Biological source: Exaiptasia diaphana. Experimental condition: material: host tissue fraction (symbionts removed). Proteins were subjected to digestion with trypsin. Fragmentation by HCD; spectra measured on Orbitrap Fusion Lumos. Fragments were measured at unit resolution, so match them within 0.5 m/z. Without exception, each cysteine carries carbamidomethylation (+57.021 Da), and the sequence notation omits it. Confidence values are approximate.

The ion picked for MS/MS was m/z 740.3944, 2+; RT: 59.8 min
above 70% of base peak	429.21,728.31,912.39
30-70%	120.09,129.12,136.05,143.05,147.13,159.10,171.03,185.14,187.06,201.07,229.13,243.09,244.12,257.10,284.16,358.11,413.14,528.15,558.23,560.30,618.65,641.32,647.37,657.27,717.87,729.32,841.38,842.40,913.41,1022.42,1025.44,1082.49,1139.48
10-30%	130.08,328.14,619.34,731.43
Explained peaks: no assignments
Proposed peptide: unknown
Neutral mass: 1478.774 Da